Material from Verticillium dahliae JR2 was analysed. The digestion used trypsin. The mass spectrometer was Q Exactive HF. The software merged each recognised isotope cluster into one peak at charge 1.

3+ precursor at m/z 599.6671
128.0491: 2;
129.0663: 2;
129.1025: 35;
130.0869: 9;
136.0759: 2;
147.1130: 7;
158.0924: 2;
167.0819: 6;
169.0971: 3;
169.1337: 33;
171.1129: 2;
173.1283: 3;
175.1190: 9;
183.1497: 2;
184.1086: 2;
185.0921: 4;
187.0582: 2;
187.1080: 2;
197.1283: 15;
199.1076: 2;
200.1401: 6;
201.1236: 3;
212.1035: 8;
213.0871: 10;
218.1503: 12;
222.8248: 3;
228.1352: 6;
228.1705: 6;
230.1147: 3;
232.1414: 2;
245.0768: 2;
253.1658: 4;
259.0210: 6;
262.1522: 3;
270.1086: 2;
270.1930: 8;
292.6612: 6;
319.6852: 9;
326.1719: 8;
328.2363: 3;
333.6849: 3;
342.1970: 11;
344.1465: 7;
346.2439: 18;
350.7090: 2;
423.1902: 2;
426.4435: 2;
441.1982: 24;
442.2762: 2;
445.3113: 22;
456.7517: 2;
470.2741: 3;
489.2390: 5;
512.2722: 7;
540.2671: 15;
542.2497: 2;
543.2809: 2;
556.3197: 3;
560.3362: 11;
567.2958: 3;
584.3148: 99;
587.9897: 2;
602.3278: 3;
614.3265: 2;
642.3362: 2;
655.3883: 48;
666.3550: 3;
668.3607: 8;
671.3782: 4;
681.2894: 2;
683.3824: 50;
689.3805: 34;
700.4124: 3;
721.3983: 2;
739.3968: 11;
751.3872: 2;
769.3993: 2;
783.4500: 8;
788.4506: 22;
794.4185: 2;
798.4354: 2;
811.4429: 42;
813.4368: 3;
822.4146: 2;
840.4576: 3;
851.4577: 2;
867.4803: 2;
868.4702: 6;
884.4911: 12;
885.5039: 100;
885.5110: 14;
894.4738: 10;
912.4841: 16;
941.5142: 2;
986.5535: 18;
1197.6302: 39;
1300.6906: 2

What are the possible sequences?
LREANVQTPVEDVKAK (very strong)

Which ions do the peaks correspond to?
[(147.1130, "y1"), (218.1503, "y2"), (346.2439, "y3"), (445.3113, "y4"), (560.3362, "y5"), (689.3805, "y6"), (788.4506, "y7"), (885.5039, "y8"), (986.5535, "y9"), (270.1930, "b2"), (470.2741, "b4"), (584.3148, "b5"), (292.6612, "b5++"), (683.3824, "b6"), (342.1970, "b6++"), (811.4429, "b7"), (912.4841, "b8"), (456.7517, "b8++"), (129.1025, "y1-H2O"), (130.0869, "y1-NH3"), (200.1401, "y2-H2O"), (201.1236, "y2-NH3"), (328.2363, "y3-H2O"), (671.3782, "y6-H2O"), (868.4702, "y8-NH3"), (253.1658, "b2-NH3"), (567.2958, "b5-NH3"), (666.3550, "b6-NH3"), (333.6849, "b6-NH3++"), (794.4185, "b7-NH3"), (894.4738, "b8-H2O"), (442.2762, "a4"), (556.3197, "a5"), (655.3883, "a6"), (783.4500, "a7"), (884.4911, "a8"), (169.1337, "int PV-CO"), (171.1129, "int TP-CO"), (197.1283, "int PV"), (199.1076, "int TP"), (212.1035, "int QT-H2O"), (228.1352, "int VQ"), (228.1705, "int VK"), (230.1147, "int QT"), (245.0768, "int ED"), (326.1719, "int PVE"), (344.1465, "int VED"), (441.1982, "int PVED"), (540.2671, "int PVEDV"), (668.3607, "int PVEDVK")]

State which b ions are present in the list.
b2, b4, b5, b6, b7 and b8.

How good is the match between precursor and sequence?
The m/z should be 599.6670 in theory, so the error is +0.1 ppm.

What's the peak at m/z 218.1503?
At m/z 218.1503 the ion is y2, which denotes the last 2 residues (AK), charge 1+.

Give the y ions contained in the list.
y1, y2, y3, y4, y5, y6, y7, y8 and y9.